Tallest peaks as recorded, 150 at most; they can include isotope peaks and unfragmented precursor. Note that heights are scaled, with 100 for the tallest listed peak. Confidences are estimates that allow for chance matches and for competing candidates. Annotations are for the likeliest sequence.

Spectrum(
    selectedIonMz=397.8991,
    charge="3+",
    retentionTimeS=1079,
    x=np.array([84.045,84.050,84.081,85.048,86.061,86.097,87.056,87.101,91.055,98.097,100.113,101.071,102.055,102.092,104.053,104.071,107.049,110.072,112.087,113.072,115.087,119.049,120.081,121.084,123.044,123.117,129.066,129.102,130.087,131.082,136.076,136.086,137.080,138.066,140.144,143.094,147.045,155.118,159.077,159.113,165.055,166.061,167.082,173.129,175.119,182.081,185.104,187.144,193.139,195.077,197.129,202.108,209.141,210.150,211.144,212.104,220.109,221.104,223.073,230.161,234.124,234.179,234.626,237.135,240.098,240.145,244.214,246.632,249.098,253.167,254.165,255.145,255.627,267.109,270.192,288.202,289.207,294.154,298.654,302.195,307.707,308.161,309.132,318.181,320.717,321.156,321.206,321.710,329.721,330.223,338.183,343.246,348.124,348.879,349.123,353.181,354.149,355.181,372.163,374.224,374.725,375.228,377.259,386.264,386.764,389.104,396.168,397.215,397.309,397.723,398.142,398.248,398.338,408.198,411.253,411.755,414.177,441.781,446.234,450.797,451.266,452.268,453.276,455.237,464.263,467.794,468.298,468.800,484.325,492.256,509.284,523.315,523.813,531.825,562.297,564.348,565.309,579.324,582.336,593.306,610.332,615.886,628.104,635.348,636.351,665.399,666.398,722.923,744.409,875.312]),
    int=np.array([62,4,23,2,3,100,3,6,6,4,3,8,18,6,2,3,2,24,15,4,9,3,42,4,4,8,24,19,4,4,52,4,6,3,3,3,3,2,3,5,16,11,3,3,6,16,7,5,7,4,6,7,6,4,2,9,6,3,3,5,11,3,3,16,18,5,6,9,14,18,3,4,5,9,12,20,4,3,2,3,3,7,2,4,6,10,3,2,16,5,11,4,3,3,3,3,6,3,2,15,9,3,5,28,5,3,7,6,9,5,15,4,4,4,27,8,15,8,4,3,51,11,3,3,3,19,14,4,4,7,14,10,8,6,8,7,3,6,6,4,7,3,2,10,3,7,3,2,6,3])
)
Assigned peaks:
182.08: y1 +Y
338.18: y2 +R
451.27: y3 +I
564.35: y4 +I
665.40: y5 +T
411.25: y6^2 +R
467.79: y7^2 +L
531.83: y8^2 +Q
321.16: y2-NH3
523.32: y8-NH3^2
240.10: b2-H2O
353.18: b3-H2O
509.28: b4-H2O
255.15: b4-H2O^2
610.33: b5-H2O
102.06: a1
398.25: int QLR
484.33: int LRTI
84.05: immonium E-H2O
86.10: immonium L/I
101.07: immonium Q
112.09: immonium R-NH3
136.08: immonium Y
85.05: immonium E-H2O isotope
87.10: immonium L/I isotope
137.08: immonium Y isotope
411.76: y6^2 isotope
452.27: y3 isotope
468.30: y7^2 isotope
468.80: y7^2 2nd isotope
523.81: y8-NH3^2 isotope
666.40: y5 isotope
Shortlist: {"EQLRTIIRY": 0.99}
Elemental formula: C53H90N16O15
Calculated mass: 1190.6772 Da
Precursor mass error: -1.4 ppm
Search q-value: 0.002
Protein: Dual E2 ubiquitin-conjugating enzyme/E3 ubiquitin-protein ligase BIRC6 (BIRC6, Q9NR09)
Protein's organism: Homo sapiens
Order not fixed by the main ion series: none

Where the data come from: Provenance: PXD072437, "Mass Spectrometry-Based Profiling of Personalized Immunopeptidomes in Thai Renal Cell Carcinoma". The sample derives from Homo sapiens. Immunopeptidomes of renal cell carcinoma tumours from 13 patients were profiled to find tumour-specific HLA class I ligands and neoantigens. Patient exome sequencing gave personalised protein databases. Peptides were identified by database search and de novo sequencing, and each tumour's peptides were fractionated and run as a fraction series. No enzymatic digestion preceded the measurement of these peptides. Mass spectrometer used: Q Exactive HF.